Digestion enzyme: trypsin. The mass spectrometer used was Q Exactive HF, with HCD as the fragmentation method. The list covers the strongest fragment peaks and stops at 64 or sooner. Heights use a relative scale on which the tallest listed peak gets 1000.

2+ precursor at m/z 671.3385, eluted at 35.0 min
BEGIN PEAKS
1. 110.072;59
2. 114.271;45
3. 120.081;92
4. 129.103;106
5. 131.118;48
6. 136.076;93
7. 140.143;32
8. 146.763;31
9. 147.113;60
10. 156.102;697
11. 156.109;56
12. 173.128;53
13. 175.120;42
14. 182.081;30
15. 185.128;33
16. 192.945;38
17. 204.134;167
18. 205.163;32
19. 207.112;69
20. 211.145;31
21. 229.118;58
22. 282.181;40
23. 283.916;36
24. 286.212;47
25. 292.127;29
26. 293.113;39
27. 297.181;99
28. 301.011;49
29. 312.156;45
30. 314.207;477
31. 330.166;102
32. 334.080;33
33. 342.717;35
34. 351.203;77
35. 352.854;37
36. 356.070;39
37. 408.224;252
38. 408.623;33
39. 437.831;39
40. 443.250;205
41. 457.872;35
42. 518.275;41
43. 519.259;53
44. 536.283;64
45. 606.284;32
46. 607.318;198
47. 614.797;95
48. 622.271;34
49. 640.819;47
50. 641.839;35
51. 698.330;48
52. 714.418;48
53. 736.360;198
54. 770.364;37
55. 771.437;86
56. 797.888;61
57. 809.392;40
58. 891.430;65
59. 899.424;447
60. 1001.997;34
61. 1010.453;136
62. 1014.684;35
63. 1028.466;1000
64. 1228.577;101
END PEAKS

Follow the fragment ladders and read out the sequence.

Neutral mass 1340.662 Da (precursor m/z 671.3385, 2+).

y-ion series, C-terminus onward, starting at 19.018 (water plus a proton):
y1 147.113: +128.095 = K
y2 204.134: +57.021 = G
y3 351.203: +147.069 = F
y4 408.224: +57.021 = G
y5 536.283: +128.059 = Q
y6 607.318: +71.035 = A
y7 736.360: +129.042 = E
y8 899.424: +163.064 = Y
y9 1028.466: +129.042 = E
y? 1228.577: +200.111 = a gap consistent with L/I + S, or T + V
Gap between the last y ion and the whole peptide (MH+): 113.09 = L/I

With a proton (1.007) as the starting point, the b ladder from the N-terminus reads:
b? 314.207: +313.200 = residues not identified by this step
b? 443.250: +129.043 = E

Putting the steps together: L[200.111]EYEAQGFGK. This is not a full sequence. I and L are not distinguished.

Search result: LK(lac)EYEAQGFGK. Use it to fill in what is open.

200.111 = K(lac) (calculated 200.116)
Peptide mass: 1340.661 Da (calculated).

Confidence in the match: high, 90%
Assigned peaks: y9 (1028.47), b2 (314.21), y8 (899.42), y4 (408.22), b3 (443.25), y6 (607.32), y7 (736.36), y2 (204.13), y9-18 (1010.45), y1-18 (129.10), internal-K(lac)E (330.17), y10 (1228.58), b2-17 (297.18), y10^2 (614.80), imm. Y (136.08), imm. F (120.08), y3 (351.20), y5 (536.28), y1 (147.11), y5-17 (519.26), a2 (286.21), internal-K(lac)E-18 (312.16), internal-EY (293.11), internal-K(lac)EYE (622.27), y10-17^2 (606.28)